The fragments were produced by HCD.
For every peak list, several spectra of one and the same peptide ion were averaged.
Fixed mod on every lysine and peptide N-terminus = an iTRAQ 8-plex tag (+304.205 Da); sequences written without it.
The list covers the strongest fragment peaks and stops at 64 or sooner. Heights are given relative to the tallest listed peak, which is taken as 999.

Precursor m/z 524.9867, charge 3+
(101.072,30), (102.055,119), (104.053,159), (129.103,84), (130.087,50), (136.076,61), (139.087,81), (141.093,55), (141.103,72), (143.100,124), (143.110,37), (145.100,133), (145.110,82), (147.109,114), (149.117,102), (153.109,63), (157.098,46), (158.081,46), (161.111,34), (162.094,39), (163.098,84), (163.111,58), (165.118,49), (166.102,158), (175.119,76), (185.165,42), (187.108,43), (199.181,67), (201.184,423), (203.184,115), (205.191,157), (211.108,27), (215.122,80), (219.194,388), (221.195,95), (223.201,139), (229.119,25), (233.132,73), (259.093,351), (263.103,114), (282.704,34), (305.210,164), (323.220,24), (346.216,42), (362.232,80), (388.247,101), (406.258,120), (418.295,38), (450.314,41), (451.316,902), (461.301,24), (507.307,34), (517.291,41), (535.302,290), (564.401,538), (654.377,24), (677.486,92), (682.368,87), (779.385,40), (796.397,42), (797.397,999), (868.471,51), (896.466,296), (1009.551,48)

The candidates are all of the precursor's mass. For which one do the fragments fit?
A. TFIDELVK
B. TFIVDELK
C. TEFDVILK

(C)
Ion matches (b and y): 2 for A, 5 for B and 10 for C.

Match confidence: 0.99
Marked peaks: 102.055 [imm(E)]; 263.103 [int FD]; 282.704 [y2++]; 305.210 [tag ion]; 406.258 [b1]; 451.316 [y1]; 507.307 [a2]; 517.291 [b2-H2O]; 535.302 [b2]; 564.401 [y2]; 654.377 [a3]; 677.486 [y3]; 682.368 [b3]; 779.385 [b4-H2O]; 797.397 [b4]; 868.471 [a5]; 896.466 [b5]; 1009.551 [b6]